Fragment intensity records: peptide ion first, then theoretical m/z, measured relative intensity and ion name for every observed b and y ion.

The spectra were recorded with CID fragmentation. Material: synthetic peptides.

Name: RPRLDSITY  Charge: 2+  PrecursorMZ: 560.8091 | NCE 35
182.081 5 y1
254.161 7 b2
262.177 2 b4 2+
283.129 13 y2
319.690 100 b5 2+
363.206 11 b6 2+
396.213 1 y3
410.262 3 b3
419.748 13 b7 2+
470.272 23 b8 2+
482.759 3 y8 2+
483.245 3 y4
523.346 2 b4
638.373 8 b5
867.457 7 y7
939.537 2 b8
964.510 9 y8

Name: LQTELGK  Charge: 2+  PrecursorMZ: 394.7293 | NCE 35
147.113 2 y1
204.134 2 y2
242.150 35 b2
317.218 6 y3
338.187 5 y6 2+
343.198 2 b3
446.261 5 y4
472.240 1 b4
547.309 100 y5
585.324 1 b5
675.367 10 y6

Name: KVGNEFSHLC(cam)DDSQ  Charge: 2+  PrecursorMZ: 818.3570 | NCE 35
234.108 2 y2
349.135 1 y3
399.235 1 b4
450.222 2 b8 2+
464.162 2 y4
506.764 4 b9 2+
528.278 5 b5
586.779 8 b10 2+
624.193 24 y5
644.293 27 b11 2+
675.346 16 b6
676.265 3 y11 2+
701.806 100 b12 2+
704.775 2 y12 2+
737.277 23 y6
745.322 75 b13 2+
754.310 14 y13 2+
762.378 20 b7
874.336 27 y7
899.437 40 b8
961.368 27 y8
1012.521 61 b9
1108.436 15 y9
1172.552 20 b10
1237.479 6 y10
1287.579 11 b11
1351.522 3 y11
1402.606 11 b12
1408.543 15 y12
1489.638 7 b13
1507.612 8 y13

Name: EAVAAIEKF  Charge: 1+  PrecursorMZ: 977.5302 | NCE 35
294.181 7 y2
300.155 1 b3
371.193 15 b4
423.224 25 y3
442.230 66 b5
536.308 33 y4
555.314 89 b6
607.345 30 y5
678.382 41 y6
684.356 81 b7
777.451 23 y7
812.451 100 b8
848.488 13 y8

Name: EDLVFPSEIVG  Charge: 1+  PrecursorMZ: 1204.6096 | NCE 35
358.161 1 b3
457.229 2 b4
601.319 77 y6
604.298 6 b5
748.388 64 y7
788.383 7 b7
847.456 6 y8
917.425 34 b8
1030.509 100 b9
1129.578 95 b10